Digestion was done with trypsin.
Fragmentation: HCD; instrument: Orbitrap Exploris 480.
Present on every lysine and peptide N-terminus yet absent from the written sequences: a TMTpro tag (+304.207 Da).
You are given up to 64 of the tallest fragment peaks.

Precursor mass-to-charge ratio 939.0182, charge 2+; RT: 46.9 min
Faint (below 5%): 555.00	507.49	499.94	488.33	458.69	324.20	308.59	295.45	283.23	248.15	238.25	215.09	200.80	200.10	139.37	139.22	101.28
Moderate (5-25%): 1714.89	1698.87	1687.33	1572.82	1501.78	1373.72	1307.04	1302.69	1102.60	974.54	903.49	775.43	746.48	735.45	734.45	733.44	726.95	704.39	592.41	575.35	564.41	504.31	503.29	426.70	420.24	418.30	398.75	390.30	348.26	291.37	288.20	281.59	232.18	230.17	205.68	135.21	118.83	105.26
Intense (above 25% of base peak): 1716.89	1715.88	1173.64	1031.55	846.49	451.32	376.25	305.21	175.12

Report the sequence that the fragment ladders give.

Precursor neutral mass is 1876.022 Da (m/z 939.0182, charge state 2+).

y series from the C-terminal end, starting value H2O + H+ (19.018):
y1 175.12: +156.10 = R
y2 288.20: +113.08 = L/I
y4 503.29: +215.09 = a gap (could be N + T, or Q + S, in either order)
y ion 846.49: +343.20 = residues left unassigned
y ion 974.54: +128.05 = Q
y ion 1102.60: +128.06 = Q
y ion 1173.64: +71.04 = A
y ion 1302.69: +129.05 = E
y ion 1373.72: +71.03 = A
y ion 1501.78: +128.06 = Q
Going from the last y ion to the whole peptide (MH+): 375.25 = A with the terminal +304.21

b ions read from the N-terminal end; the starting point is a proton (1.007):
b1 376.25: +375.24 = A with the terminal +304.21
b2 504.31: +128.06 = Q
b3 575.35: +71.04 = A
b4 704.39: +129.04 = E
b5 775.43: +71.04 = A
b6 903.49: +128.06 = Q
b7 1031.55: +128.06 = Q

The steps fix AQAEAQQ[343.20 Da][215.09 Da]LR, where a mass stands for residues that they leave open. Each L may be isoleucine.

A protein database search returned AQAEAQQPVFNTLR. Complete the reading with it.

343.20 = PVF (calculated 343.190)
215.09 = NT (calculated 215.091)
Its calculated mass is 1876.013 Da, and the precursor gives 1876.022.

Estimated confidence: confident, 99%
Peaks accounted for: y7 (846.49); b1 (376.25); y1 (175.12); y10 (1173.64); cleaved tag (305.21); b7 (1031.55); b4 (704.39); b2 (504.31); b6 (903.49); y13 (1501.78); y11 (1302.69); a1 (348.26); b5 (775.43); b3 (575.35); y12 (1373.72); y8 (974.54); y2 (288.20); y9 (1102.60); y4 (503.29)